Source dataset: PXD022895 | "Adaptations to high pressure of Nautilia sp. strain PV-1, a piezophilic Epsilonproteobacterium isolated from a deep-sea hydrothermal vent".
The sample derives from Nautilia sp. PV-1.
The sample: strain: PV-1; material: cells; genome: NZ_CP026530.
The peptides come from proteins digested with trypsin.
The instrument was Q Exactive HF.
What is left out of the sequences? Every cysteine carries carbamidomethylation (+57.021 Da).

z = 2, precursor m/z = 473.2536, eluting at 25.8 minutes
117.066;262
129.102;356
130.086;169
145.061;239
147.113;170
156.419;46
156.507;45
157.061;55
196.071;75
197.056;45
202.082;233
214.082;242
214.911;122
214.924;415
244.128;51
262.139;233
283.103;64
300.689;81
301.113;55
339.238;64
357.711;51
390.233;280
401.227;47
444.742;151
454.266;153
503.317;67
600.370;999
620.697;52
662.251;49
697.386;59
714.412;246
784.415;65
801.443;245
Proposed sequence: GSSNPLKDK
Est. probability: 0.99
PTMs: none
Elemental formula: C39H68N12O15
Precursor mass error: -0.1 ppm
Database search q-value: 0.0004
From protein: Large ribosomal subunit protein uL11 (rplK, B9L7J2)
Precursor neutral mass: 944.493 Da
Order not fixed by the main ion series: none
Peak labels:
m/z 117.066: a2
m/z 129.102: y1-H2O
m/z 130.086: y1-NH3
m/z 145.061: b2
m/z 147.113: y1
m/z 202.082: int SN
m/z 214.082: b3-H2O
m/z 244.128: y2-H2O
m/z 262.139: y2
m/z 300.689: y5^2
m/z 339.238: int PLK
m/z 357.711: y6^2
m/z 390.233: y3
m/z 401.227: y7^2
m/z 444.742: y8^2
m/z 454.266: int PLKD
m/z 503.317: y4
m/z 600.370: y5
m/z 697.386: y6-NH3
m/z 714.412: y6
m/z 784.415: y7-NH3
m/z 801.443: y7